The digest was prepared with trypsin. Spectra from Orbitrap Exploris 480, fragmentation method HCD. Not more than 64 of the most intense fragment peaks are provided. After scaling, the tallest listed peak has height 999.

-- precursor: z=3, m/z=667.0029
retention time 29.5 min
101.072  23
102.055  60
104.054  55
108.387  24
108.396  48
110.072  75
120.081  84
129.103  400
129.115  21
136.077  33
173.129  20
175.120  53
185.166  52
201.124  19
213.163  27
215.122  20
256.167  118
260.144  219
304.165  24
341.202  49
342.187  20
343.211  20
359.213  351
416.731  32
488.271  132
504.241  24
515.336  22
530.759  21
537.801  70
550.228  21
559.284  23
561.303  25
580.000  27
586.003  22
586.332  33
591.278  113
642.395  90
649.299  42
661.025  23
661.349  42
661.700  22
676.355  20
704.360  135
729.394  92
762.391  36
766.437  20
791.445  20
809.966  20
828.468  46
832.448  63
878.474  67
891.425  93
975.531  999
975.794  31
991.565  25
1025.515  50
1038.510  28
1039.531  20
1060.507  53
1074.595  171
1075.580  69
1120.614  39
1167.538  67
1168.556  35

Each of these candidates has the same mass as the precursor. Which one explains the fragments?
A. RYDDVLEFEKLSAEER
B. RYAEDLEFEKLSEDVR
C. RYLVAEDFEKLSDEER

Candidate A: RYDDVLEFEKLSAEER. Matched b and y fragment ions: 12 for A, 1 for B and 2 for C.

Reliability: 99%
Matched peaks:
102.055	imm(E)
120.081	imm(F)
129.115	a1
136.077	imm(Y)
175.120	y1
304.165	y2
416.731	y7++
504.241	y4
550.228	b4
591.278	y5
649.299	b5
704.360	y6
762.391	b6
832.448	y7
891.425	b7
1167.538	b9
Another precursor seems to contribute: MKVPSFELQVR [z=2] - b2 260.144, b3 359.213, y4 515.336, y6 791.445, y7 878.474, y8 975.531, y9 1074.595